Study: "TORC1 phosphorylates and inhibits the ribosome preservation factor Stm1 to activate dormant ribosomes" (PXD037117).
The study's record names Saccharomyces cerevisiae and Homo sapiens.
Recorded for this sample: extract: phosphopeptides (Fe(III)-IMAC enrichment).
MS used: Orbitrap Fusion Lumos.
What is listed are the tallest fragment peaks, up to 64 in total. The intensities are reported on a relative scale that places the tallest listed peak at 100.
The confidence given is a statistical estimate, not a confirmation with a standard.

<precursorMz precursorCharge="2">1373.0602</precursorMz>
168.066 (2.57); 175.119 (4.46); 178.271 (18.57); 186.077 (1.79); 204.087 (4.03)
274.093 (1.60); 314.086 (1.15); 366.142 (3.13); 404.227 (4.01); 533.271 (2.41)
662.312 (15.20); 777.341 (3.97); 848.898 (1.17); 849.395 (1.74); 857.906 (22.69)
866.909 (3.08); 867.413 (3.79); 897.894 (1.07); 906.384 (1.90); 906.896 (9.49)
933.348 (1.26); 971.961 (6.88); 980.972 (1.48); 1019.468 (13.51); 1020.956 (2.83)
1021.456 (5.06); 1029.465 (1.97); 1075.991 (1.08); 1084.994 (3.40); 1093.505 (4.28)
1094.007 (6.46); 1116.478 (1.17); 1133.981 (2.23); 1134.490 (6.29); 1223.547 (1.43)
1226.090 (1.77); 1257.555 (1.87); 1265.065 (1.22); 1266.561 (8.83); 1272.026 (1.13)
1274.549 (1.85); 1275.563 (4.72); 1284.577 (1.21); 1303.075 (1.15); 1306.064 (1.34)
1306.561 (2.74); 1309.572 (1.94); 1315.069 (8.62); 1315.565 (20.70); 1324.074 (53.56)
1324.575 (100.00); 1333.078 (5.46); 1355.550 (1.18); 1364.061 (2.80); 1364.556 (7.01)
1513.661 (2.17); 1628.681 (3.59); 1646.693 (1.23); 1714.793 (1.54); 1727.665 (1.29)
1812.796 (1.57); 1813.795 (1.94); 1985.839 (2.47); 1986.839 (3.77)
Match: DSGSDQDLDGAGVRAS(+79.97)DLEDEESAAR (confident)
Modifications: phosphorylation on S16; Intensity explained: 74%; Bonds covered: 11 of 25; Measured neutral mass: 2744.106 Da
Peak assignments: 175.119 = y1 +R | 404.227 = y4 +SAA | 533.271 = y5 +E | 662.312 = y6 +E | 777.341 = y7 +D | 906.384 = y8 +E | 1019.468 = y9 +L | 1134.490 = y10 +D | 1812.796 = y17 | 906.896 = y17++ | 1020.956 = y19++ +LD | 1272.026 = y24++ | 933.348 = b9 | 1116.478 = y10-H2O | 1274.549 = y12-H3PO4 | 1714.793 = y17-H3PO4 | 857.906 = y17-H3PO4++ | 897.894 = y17-H2O++ | 971.961 = y19-H3PO4++ | 1093.505 = y21-H3PO4++ | 1133.981 = y21-NH3++ | 1266.561 = y25-H3PO4++ | 1513.661 = b16-H3PO4 | 1628.681 = b17-H3PO4 | 1985.839 = b20-H3PO4 | 1324.074 = p-H3PO4++ | 1364.061 = p-H2O++ | 1364.556 = p-NH3++ | 1021.456 = y19++ iso1 | 1094.007 = y21-H3PO4++ iso1 | 1324.575 = p-H3PO4++ iso1 | 1813.795 = y17 iso1 | 1986.839 = b20-H3PO4 iso1